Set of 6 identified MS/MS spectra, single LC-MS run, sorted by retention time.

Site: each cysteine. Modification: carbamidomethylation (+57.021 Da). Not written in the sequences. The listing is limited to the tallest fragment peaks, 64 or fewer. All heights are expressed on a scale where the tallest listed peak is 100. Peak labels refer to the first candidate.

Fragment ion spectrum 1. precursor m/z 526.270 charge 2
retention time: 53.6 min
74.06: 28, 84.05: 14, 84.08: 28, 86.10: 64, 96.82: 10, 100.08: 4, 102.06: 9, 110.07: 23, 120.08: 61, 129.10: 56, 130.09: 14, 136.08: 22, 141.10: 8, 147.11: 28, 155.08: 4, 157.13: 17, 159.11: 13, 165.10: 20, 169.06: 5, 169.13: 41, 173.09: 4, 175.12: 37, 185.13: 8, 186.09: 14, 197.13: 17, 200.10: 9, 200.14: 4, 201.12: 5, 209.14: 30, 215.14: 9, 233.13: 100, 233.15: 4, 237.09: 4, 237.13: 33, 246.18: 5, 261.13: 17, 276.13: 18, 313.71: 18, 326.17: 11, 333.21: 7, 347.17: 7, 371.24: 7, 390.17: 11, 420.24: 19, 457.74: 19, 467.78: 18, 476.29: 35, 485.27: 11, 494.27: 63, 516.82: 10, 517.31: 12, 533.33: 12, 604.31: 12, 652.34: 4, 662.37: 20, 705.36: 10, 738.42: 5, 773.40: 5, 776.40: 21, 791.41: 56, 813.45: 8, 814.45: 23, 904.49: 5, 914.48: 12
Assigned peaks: immonium E-18 (84.05); immonium K-17 (84.08); immonium L/I (86.10); immonium E (102.06); y1-18 (129.10); y1-17 (130.09); y1 (147.11); b2-64 (197.13); a2 (233.13); y2 (246.18); b2 (261.13); b3-64 (326.17); y3 (333.21); b3 (390.17); y4 (420.24); prec-64(2+) (494.27); y5 (533.33); y6 (662.37); y7-18 (773.40); y7 (791.41); y8 (904.49)
Peptide: M[Oxidation]LEEISSVK
Estimated confidence: firm, 99%
Modifications: oxidation on M1
Protein match: Citrate synthase (gltA, P0ABH7)
Order taken from the database: none

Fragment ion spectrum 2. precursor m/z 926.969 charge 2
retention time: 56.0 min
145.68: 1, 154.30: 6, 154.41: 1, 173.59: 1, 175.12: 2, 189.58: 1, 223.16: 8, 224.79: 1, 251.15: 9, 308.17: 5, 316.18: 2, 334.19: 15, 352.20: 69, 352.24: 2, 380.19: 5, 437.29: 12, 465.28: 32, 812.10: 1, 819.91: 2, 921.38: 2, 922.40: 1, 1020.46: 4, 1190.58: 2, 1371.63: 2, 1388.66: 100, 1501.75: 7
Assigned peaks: y1 (175.12); int. HI-28 (223.16); int. HI (251.15); b3-18 (334.19); b3 (352.20); a4 (437.29); b4 (465.28); y14(2+) (819.91); y7 (921.38); y8 (1020.46); y10 (1190.58); y12-17 (1371.63); y12 (1388.66); y13 (1501.75)
Peptide: ITHIPTGIVTQCQNDR
Estimated confidence: good, 90%
Modifications: only the fixed ones
Protein match: Peptide chain release factor 2 (prfB, P66024)
Order taken from the database: I1-T2, P5-T6, G7-I8, T10-D15

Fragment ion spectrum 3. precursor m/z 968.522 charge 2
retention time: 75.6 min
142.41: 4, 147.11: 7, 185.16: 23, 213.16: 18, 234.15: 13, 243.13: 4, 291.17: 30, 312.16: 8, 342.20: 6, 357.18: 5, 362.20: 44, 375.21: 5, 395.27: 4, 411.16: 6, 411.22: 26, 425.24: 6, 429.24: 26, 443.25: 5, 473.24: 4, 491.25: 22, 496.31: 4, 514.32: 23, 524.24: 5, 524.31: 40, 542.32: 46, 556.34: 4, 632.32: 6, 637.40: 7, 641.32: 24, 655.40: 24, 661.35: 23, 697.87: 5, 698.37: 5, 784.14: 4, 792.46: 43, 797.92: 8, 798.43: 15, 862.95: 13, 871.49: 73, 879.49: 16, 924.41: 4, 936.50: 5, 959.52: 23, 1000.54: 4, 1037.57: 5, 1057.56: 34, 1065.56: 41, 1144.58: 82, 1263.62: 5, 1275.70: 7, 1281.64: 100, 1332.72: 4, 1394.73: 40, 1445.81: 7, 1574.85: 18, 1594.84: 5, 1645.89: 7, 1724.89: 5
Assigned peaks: y1 (147.11); a2 (185.16); b2 (213.16); y2 (234.15); int. IE (243.13); y3 (291.17); b3 (342.20); y4 (362.20); int. HSGE (411.16); b4-18 (411.22); b4 (429.24); int. IESL (443.25); y5-18 (473.24); y5 (491.25); a5 (514.32); b5-18 (524.31); b5 (542.32); y13-18(2+) (632.32); b6-18 (637.40); y13(2+) (641.32); b6 (655.40); y7 (661.35); y14(2+) (697.87); y14(2+) 13C (698.37); b7 (792.46); y16(2+) (797.92); y16(2+) 13C (798.43); y9 (871.49); b8 (879.49); prec-18(2+) (959.52); y10 (1000.54); a10 (1037.57); y11 (1057.56); b10 (1065.56); y12 (1144.58); y13-18 (1263.62); b12 (1275.70); y13 (1281.64); b13 (1332.72); y14 (1394.73); b14 (1445.81); b15 (1574.85); y16 (1594.84); b16 (1645.89)
Peptide: VIESLIHSGEPLGLEAGSK
Estimated confidence: firm, 99%
Modifications: none
Protein match: Biosynthetic arginine decarboxylase (speA, Q8XCX9)
Order taken from the database: V1-I2, P11-L12

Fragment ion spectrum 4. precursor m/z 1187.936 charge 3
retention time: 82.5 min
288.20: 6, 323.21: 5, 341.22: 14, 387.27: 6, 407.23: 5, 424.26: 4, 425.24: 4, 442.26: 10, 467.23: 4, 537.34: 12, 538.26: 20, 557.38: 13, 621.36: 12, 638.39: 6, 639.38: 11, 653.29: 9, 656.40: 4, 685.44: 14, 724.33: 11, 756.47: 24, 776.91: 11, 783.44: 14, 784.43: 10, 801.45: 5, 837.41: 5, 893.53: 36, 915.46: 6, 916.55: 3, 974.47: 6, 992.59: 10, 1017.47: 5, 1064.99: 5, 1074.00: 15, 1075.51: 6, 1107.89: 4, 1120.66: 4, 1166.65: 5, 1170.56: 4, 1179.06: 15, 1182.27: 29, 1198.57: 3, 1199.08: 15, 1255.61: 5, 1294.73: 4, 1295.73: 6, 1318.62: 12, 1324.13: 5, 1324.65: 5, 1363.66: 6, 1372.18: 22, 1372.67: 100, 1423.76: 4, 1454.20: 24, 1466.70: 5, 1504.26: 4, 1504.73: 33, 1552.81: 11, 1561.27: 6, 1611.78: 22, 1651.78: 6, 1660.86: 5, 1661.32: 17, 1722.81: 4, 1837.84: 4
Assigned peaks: y2 (288.20); b3-18 (323.21); b3 (341.22); y3 (387.27); b4-18 (424.26); b4-17 (425.24); b4 (442.26); b5-18 (537.34); y5 (557.38); b6-18 (638.39); b6-17 (639.38); b6 (656.40); y6 (685.44); y7 (756.47); y14(2+) (776.91); b7-18 (801.45); y8 (893.53); y9 (992.59); y10 (1120.66); b10 (1166.65); prec-17(3+) (1182.27); y23(2+) (1198.57); y12 (1294.73); y12 13C (1295.73); y26-17(2+) (1363.66); y26(2+) (1372.18); y13 (1423.76); y28(2+) (1504.26); y14 (1552.81); y31(2+) (1660.86)
Peptide: QIVTLTYPHIGNVGTNDADEESSQVHAQGLVIR
Estimated confidence: firm, 99%
Modifications: none
Protein match: Carbamoyl phosphate synthase small chain (carA, P0A6F2)
Order taken from the database: Q1-I2, P8-I10, G11-D19, G29-L30, I32-R33

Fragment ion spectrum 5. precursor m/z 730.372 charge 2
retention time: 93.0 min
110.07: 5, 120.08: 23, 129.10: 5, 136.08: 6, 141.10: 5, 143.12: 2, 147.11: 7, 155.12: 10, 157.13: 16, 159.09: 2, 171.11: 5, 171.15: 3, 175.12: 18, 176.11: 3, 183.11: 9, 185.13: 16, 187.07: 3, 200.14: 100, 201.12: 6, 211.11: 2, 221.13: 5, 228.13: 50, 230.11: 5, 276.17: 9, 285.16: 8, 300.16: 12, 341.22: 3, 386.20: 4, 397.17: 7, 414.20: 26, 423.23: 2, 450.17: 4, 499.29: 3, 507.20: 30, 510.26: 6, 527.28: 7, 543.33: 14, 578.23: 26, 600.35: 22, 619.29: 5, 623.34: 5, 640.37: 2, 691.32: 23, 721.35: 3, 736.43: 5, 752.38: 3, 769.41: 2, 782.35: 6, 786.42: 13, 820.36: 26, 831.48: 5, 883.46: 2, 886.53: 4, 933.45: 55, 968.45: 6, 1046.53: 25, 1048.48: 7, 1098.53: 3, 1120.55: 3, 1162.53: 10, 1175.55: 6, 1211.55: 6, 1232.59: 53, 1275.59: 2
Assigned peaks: a2 (157.13); immonium W (159.09); y1 (175.12); b2 (185.13); y2 (276.17); int. LLN (341.22); a5 (499.29); b5-17 (510.26); b5 (527.28); y5 (543.33); y6 (600.35); y7-17 (769.41); y7 (786.42); y8 (933.45); y9 (1048.48); y10-64 (1098.53); y10 (1162.53); y11 (1275.59)
Peptide: ALLNDM[Oxidation]WGPGLTR
Estimated confidence: firm, 99%
Modifications: oxidation on M6
Protein match: Enterobactin synthase component B (entB, P0ADI5)
Order taken from the database: A1-L2, P9-L11
Further peaks fit a co-eluting peptide: NIGEILELAGCDR, 2+, precursor 730.36. Ions: b2 (228.13); b3 (285.16); b4 (414.20); y3 (450.17); y4 (507.20); y5 (578.23); b6 (640.37); y6 (691.32); y7 (820.36); y9 (1046.53); y11 (1232.59)

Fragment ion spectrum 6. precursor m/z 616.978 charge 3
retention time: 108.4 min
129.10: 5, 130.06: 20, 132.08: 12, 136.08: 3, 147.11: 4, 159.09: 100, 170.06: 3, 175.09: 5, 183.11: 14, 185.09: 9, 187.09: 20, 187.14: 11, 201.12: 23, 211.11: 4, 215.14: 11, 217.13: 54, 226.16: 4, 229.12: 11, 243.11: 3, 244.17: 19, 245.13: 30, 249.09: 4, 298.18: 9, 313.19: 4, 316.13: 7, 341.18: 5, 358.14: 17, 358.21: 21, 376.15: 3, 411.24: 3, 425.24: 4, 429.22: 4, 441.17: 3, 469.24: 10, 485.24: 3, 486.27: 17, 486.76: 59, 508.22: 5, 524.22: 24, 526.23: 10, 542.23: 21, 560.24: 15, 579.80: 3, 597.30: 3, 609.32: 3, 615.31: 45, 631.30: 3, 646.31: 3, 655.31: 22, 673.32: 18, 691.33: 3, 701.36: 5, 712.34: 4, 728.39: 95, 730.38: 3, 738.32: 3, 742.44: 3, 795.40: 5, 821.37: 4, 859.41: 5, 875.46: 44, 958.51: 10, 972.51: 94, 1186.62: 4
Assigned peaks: y1-18 (129.10); y1 (147.11); immonium W (159.09); int. TL-28 (187.14); a2 (201.12); b2-18 (211.11); int. TL (215.14); int. PF-28 (217.13); y2-18 (226.16); b2 (229.12); int. QN (243.11); y2 (244.17); int. PF (245.13); int. M[Oxidation]T (249.09); y3-17 (341.18); b3-18 (358.14); y3 (358.21); b3 (376.15); y4-17 (469.24); int. LEQN (485.24); y4 (486.27); y8(2+) (486.76); b5-18 (560.24); y9(2+) (579.80); y5-18 (597.30); y5 (615.31); b6-18 (673.32); b6 (691.33); y6 (728.39); y7 (875.46); y8 (972.51)
Peptide: EVM[Oxidation]TTLWPFLEQNPK
Estimated confidence: firm, 99%
Modifications: oxidation on M3
Protein match: NADP-specific glutamate dehydrogenase (gdhA, P00370)
Order taken from the database: E1-V2, T4-L6

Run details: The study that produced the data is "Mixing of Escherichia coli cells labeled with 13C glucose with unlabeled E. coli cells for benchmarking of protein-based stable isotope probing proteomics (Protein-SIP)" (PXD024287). Derived from Escherichia coli. Experimental condition: strain: K-12; material: cell pellet; medium: M9 minimal medium with glucose. The sample was digested using trypsin. Instrument = Q Exactive Plus; fragmentation = HCD.